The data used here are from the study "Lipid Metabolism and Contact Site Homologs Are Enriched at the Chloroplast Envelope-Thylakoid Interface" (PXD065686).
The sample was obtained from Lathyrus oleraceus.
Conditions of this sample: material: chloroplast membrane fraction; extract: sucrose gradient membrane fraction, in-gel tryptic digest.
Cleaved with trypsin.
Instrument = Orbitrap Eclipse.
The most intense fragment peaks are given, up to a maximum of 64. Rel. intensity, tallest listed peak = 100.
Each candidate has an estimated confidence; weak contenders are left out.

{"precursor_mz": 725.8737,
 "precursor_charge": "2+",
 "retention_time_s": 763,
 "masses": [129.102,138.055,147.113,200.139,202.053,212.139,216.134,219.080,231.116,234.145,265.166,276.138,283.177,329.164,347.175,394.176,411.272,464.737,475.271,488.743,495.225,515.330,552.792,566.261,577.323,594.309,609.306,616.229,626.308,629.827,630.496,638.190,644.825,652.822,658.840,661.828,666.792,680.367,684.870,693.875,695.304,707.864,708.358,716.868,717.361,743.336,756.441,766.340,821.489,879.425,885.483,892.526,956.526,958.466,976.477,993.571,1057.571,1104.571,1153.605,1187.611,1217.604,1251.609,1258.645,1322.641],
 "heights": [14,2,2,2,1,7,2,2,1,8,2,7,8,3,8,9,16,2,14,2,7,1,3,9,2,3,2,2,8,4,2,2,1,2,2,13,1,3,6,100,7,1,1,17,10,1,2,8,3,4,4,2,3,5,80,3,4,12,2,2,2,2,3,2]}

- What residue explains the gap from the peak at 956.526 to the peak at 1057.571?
  Gap of 101.045 observed, consistent with residue mass 101.048 for threonine (T).

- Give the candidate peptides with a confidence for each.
    KAM[Oxidation]KPLAEATC[Carbamidomethyl]SK: 99%

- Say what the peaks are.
  147.113: y1; 234.145: y2; 394.176: y3; 495.225: y4; 566.261: y5; 695.304: y6; 766.340: y7; 879.425: y8; 976.477: y9; 488.743: y9^2; 1104.571: y10; 552.792: y10^2; 1251.609: y11; 626.308: y11^2; 1322.641: y12; 661.828: y12^2; 200.139: b2; 347.175: b3; 475.271: b4; 756.441: b7; 885.483: b8; 956.526: b9; 1057.571: b10; 1217.604: b11; 609.306: b11^2; 652.822: b12^2; 129.102: y1-H2O; 216.134: y2-H2O; 958.466: y9-H2O; 1187.611: y11-CH4SO; 594.309: y11-CH4SO^2; 1258.645: y12-CH4SO; 629.827: y12-CH4SO^2; 283.177: b3-CH4SO; 329.164: b3-H2O; 411.272: b4-CH4SO; 821.489: b8-CH4SO; 892.526: b9-CH4SO; 993.571: b10-CH4SO; 1153.605: b11-CH4SO; 693.875: prec-CH4SO^2; 716.868: prec-H2O^2; 717.361: prec-NH3^2; 219.080: internal AM[Oxidation]; 276.138: internal M[Oxidation]K

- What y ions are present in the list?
  y1, y2, y3, y4, y5, y6, y7, y8, y9, y10, y11 and y12.

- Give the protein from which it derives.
  AB hydrolase-1 domain-containing protein (KIW84_052192, A0A9D4WPN5, Pisum sativum), residues 140 to 152.